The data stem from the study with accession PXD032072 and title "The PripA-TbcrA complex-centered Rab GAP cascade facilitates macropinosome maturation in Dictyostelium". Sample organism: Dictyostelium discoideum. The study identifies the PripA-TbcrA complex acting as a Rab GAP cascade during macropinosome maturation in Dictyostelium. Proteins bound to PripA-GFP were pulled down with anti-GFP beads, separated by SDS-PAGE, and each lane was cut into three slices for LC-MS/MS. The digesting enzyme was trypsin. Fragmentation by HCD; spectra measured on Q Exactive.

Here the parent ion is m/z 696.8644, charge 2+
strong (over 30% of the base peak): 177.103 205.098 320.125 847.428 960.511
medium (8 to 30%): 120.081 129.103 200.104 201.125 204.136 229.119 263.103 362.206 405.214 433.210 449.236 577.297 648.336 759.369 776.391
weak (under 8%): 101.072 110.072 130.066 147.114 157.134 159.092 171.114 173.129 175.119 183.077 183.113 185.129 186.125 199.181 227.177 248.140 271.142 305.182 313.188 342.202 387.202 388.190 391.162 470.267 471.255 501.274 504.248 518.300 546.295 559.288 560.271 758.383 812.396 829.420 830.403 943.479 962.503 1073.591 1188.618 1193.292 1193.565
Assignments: 101.072 Imm-Q | 120.081 Imm-F | 129.103 y1-H2O | 147.114 y1 | 157.134 internal-IA-CO | 177.103 a2 | 185.129 internal-IA | 186.125 y2-H2O | 199.181 internal-II-CO | 200.104 internal-AQ | 201.125 internal-DI-CO | 204.136 y2 | 205.098 b2 | 227.177 internal-II | 229.119 internal-DI | 263.103 internal-FD | 271.142 internal-AQA | 305.182 y3 | 313.188 internal-IAQ | 320.125 b3 | 342.202 internal-DII | 362.206 y4 | 405.214 a4 | 433.210 b4 | 449.236 y5 | 518.300 a5 | 546.295 b5 | 559.288 y6-H2O | 560.271 y6-NH3 | 577.297 y6 | 648.336 y7 | 758.383 y8-H2O | 759.369 y8-NH3 | 776.391 y8 | 829.420 y9-H2O | 830.403 y9-NH3 | 847.428 y9 | 943.479 y10-NH3 | 960.511 y10 | 1073.591 y11 | 1188.618 y12
Match: GFDIIAQAQSGTGK - 0.99
Mods: none
Elemental formula: C60H97N17O21
Bonds covered: 12 of 13
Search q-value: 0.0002
Protein match: RNA helicase (ifdA, P90529)
Protein positions: 61-74
Stretches of unproven order: G1-F2